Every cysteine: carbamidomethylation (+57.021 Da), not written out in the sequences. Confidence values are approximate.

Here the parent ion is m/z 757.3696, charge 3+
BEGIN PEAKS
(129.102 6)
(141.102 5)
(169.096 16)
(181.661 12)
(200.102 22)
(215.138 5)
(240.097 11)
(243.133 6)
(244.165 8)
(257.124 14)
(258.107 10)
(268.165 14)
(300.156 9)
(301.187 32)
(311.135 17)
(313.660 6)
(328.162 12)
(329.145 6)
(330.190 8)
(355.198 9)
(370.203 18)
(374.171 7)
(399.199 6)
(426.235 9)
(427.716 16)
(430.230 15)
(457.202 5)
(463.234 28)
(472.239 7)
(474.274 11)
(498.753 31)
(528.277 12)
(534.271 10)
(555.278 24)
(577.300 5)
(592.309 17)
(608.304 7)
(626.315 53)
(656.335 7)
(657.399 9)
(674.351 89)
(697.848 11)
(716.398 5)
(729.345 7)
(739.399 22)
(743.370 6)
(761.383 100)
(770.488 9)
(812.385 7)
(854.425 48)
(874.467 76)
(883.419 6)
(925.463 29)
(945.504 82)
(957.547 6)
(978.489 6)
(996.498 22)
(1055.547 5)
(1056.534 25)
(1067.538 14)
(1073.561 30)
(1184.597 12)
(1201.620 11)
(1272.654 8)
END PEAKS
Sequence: LDVDQLQMVTMAADPTRSAHA - uncertain
Observed mass: 2269.087 Da
What each peak is:
y7²⁺	370.203
y8²⁺	427.716
y9²⁺	463.234
y10²⁺	498.753
y7	739.399
y8	854.425
y9	925.463
y10-H2O	978.489
y10	996.498

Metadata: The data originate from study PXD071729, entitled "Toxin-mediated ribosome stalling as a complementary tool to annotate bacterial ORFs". This sample is of Mycobacterium tuberculosis H37Rv origin. Enzymatic digestion was performed using trypsin. Mass spectrometer used: Orbitrap Eclipse.